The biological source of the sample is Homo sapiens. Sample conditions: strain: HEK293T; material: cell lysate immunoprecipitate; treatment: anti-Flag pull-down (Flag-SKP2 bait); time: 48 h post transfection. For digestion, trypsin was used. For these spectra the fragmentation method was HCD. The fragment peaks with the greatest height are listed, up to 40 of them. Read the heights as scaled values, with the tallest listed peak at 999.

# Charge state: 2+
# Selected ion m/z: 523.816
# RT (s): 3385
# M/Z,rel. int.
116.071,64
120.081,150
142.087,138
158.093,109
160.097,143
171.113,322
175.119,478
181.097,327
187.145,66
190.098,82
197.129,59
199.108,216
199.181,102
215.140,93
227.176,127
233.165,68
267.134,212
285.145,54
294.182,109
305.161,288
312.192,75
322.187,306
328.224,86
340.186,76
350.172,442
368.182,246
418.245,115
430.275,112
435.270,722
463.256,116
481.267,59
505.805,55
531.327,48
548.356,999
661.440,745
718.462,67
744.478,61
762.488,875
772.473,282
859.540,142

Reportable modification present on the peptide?
Yes, list acetylation on the N-terminus.

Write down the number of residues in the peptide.
It has 8 residues.

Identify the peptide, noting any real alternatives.
[+42.0106]-ELTIFILR
Conf.: strong
Next best: [+42.0106]-ELTIIFLR - very weak
The order of two neighbouring residues is in doubt.

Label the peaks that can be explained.
120.081 = imm(F); 158.093 = y1-NH3; 175.119 = y1; 187.145 = internal LT-CO; 197.129 = internal LT-H2O; 199.181 = internal IL-CO; 215.140 = internal LT; 227.176 = internal IL; 267.134 = b2-H2O; 285.145 = b2; 328.224 = internal LTI; 368.182 = b3-H2O; 481.267 = b4-H2O; 531.327 = y4-NH3; 548.356 = y4; 661.440 = y5; 744.478 = y6-H2O; 762.488 = y6